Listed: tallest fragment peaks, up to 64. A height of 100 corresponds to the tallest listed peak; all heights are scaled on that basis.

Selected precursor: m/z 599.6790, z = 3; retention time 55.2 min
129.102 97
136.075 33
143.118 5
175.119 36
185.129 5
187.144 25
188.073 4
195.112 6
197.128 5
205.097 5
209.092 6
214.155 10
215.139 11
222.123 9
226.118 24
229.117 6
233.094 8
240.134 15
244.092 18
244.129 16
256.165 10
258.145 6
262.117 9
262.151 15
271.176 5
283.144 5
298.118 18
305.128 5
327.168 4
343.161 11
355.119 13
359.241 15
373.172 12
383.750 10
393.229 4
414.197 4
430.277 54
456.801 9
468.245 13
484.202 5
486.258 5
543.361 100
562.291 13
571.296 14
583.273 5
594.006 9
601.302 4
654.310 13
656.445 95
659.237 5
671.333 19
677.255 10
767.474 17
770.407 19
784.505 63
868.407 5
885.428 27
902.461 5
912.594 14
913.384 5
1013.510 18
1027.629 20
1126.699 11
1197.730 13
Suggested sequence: KEDQVAVDKQILAAIR
Confidence: 99%
Elemental formula: C78H137N23O25
Calculated mass: 1796.0156 Da
Share of listed intensity explained: 65%
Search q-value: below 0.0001
Neutral mass: 1796.015 Da
What each peak is: 175.119 y1 | 185.129 internal LA | 240.134 b2-H2O | 244.092 internal DQ | 244.129 internal DK | 256.165 internal LAA | 258.145 b2 | 271.176 y2-NH3 | 327.168 b6-H2O++ | 343.161 internal DQV | 359.241 y3 | 373.172 b3 | 414.197 internal DQVA | 430.277 y4 | 456.801 y8++ | 484.202 b4-NH3 | 543.361 y5 | 562.291 b10-H2O++ | 571.296 b10++ | 583.273 b5-NH3 | 594.006 precursor-NH3+++ | 654.310 b6-NH3 | 656.445 y6 | 671.333 b6 | 767.474 y7-NH3 | 770.407 b7 | 784.505 y7 | 868.407 b8-NH3 | 885.428 b8 | 912.594 y8 | 1013.510 b9 | 1027.629 y9 | 1126.699 y10 | 1197.730 y11

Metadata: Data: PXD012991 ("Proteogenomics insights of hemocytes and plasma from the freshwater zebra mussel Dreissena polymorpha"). Derived from Dreissena polymorpha. Proteolytic enzyme: trypsin. Tandem mass spectra were obtained on Q Exactive.